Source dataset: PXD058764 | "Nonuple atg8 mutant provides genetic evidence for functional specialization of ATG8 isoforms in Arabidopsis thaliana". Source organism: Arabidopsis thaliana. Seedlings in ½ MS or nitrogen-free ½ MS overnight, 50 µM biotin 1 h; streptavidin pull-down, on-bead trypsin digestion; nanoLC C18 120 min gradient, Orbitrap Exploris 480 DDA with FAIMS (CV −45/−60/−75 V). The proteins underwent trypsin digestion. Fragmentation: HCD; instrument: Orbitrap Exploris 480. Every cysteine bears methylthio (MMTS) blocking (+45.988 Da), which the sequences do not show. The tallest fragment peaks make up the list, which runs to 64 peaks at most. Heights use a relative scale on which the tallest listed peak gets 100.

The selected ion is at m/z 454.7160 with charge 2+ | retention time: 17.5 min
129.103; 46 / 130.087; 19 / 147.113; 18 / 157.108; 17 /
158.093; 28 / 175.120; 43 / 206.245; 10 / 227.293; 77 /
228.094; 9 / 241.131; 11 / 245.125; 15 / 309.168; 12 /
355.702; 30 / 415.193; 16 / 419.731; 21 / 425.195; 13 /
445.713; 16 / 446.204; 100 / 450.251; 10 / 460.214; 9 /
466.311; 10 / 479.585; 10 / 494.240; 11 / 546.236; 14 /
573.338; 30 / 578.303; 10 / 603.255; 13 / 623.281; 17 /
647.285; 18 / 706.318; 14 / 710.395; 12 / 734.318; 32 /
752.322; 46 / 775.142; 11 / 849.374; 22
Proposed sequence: REEMTSR
Reliability: firm
Alternatives: nothing close
Share of listed intensity explained: 49%
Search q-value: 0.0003
Observed mass: 907.417 Da
Order not shown by the fragments: none
Fragment assignments: y1-H2O at 157.108, y1-NH3 at 158.093, y1 at 175.120, y2-NH3 at 245.125, b3 at 415.193, p-H2O^2 at 445.713, p-NH3^2 at 446.204, y4 at 494.240, b4 at 546.236, y5 at 623.281, b5 at 647.285, a6 at 706.318, b6 at 734.318, y6 at 752.322